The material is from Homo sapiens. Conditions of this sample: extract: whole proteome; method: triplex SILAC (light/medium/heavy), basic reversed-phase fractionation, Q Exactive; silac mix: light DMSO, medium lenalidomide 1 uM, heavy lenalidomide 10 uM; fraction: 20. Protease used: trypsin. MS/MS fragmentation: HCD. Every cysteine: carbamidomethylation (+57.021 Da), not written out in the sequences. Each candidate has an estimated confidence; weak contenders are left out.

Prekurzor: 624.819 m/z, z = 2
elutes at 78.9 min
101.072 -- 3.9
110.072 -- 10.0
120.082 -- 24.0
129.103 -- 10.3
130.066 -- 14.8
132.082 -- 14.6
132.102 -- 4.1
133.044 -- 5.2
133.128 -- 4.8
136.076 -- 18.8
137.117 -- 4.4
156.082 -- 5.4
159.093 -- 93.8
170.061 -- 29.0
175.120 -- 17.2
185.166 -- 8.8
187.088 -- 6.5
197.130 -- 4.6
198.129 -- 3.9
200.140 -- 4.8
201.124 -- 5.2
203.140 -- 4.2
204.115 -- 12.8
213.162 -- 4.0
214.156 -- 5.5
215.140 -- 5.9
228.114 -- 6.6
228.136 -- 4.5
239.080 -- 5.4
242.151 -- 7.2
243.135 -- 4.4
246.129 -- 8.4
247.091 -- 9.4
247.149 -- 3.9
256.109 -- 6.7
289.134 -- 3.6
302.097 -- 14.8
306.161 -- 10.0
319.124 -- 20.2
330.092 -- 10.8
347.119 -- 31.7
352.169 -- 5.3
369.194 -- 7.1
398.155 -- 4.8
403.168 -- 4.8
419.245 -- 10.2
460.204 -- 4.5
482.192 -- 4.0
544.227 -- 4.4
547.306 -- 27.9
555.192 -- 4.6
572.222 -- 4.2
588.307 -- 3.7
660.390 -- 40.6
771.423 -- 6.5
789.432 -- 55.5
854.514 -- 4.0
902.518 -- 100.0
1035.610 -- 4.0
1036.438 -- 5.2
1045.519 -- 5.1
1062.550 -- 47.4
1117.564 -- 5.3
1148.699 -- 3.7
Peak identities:
immonium Q 101.072
immonium C(cam) 133.044
immonium W 159.093
y1 175.120
int(IQ-CO) 214.156
int(LE-CO) 215.140
int(IQ) 242.151
int(LE) 243.135
y2-NH3 289.134
y2 306.161
a2 319.124
b2 347.119
int(CLE) 403.168
y3 419.245
b3 460.204
y4 547.306
y5 660.390
y6-H2O 771.423
y6 789.432
y7 902.518
y8-NH3 1045.519
y8 1062.550
First choice: WCLEIQIMR
ID confidence: 99%
Modified residues: only the fixed ones
Chemical formula: C55H89N15O14S2
Cleavages seen: 8 of 8
Observed mass: 1247.623 Da